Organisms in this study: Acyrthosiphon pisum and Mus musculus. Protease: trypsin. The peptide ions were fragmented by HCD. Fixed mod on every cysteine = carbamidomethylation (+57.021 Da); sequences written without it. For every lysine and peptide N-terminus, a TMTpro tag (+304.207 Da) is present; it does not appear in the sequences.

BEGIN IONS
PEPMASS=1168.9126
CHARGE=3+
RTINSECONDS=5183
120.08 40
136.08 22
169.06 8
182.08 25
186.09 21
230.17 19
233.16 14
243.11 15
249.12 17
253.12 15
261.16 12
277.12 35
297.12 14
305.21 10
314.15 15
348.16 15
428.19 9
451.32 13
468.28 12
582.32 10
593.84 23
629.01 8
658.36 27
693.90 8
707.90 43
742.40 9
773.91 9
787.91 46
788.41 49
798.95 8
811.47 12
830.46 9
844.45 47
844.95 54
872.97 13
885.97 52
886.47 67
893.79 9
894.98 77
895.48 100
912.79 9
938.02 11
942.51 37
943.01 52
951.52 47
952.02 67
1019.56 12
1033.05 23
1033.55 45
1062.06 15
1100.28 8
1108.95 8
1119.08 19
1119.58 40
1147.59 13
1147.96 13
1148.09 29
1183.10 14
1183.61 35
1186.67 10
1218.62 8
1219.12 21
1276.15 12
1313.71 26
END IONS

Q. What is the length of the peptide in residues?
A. 26 residues long.

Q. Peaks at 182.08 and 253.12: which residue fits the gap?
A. The gap amounts to 71.04; the matching residue is alanine (A) at residue mass 71.04.

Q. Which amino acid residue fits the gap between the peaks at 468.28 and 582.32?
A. Observed 114.04, residue mass 114.04, matched to asparagine (N).

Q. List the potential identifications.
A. {"YNGKDEVCLTLYGDGAANQGQIFEAY": "high"}

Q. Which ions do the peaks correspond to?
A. 120.08 -> F immonium, 136.08 -> Y immonium, 182.08 -> y1, 186.09 -> internal AN, 233.16 -> internal IF-CO, 243.11 -> internal NQ, 249.12 -> internal FE-CO, 253.12 -> y2, 261.16 -> internal IF, 277.12 -> internal FE, 305.21 -> intact tag, 314.15 -> internal ANQ, 348.16 -> internal FEA, 428.19 -> internal NQGQ, 468.28 -> b1, 582.32 -> b2, 593.84 -> b5(2+), 658.36 -> b6(2+), 707.90 -> b7(2+), 787.91 -> b8(2+), 788.41 -> b8(2+) iso1, 844.45 -> b9(2+), 844.95 -> b9(2+) iso1, 885.97 -> b10-H2O(2+), 886.47 -> b10-H2O(2+) iso1, 894.98 -> b10(2+), 895.48 -> b10(2+) iso1, 942.51 -> b11-H2O(2+), 943.01 -> b11-H2O(2+) iso1, 951.52 -> b11(2+), 952.02 -> b11(2+) iso1, 1033.05 -> b12(2+), 1033.55 -> b12(2+) iso1, 1119.08 -> b14(2+), 1119.58 -> b14(2+) iso1, 1147.59 -> b15(2+), 1148.09 -> b15(2+) iso1, 1183.10 -> b16(2+), 1183.61 -> b16(2+) iso1, 1186.67 -> b5, 1218.62 -> b17(2+), 1219.12 -> b17(2+) iso1

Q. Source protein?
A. Pyruvate dehydrogenase E1 component subunit alpha, somatic form, mitochondrial (Pdha1, P35486, Mus musculus), residues 183 to 208.